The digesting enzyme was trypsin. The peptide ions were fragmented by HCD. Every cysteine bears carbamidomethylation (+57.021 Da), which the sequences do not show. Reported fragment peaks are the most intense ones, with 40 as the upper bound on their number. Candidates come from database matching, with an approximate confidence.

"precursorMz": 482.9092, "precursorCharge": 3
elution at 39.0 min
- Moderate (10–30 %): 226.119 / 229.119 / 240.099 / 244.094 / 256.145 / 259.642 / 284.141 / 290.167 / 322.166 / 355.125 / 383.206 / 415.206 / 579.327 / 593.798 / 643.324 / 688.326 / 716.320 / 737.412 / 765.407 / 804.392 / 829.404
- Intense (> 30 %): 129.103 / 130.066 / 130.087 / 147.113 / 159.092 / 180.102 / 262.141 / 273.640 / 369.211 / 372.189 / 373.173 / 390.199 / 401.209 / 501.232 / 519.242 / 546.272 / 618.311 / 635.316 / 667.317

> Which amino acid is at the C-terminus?
K (lysine).

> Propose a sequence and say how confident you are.
#1 IM(+15.99)REPWVEQDK | 99%

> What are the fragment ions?
y1-H2O = 129.103; y1-NH3 = 130.087; y1 = 147.113; immonium W = 159.092; internal-VE = 229.119; internal-QD = 244.094; internal-PW-CO = 256.145; y2 = 262.141; b4²⁺ = 273.640; internal-PW = 284.141; b5²⁺ = 322.166; y3-H2O = 372.189; y3-NH3 = 373.173; internal-REP = 383.206; y3 = 390.199; b6²⁺ = 415.206; y4-H2O = 501.232; y4 = 519.242; b4 = 546.272; b5-CH4SO = 579.327; y9²⁺ = 593.798; y5 = 618.311; y10-CH4SO²⁺ = 635.316; b5 = 643.324; y10²⁺ = 667.317; b6-CH4SO = 765.407; y6 = 804.392; b6 = 829.404

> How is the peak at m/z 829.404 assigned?
Peak m/z 829.404 -> b6: the first 6 residues (IMREPW), charge 1+.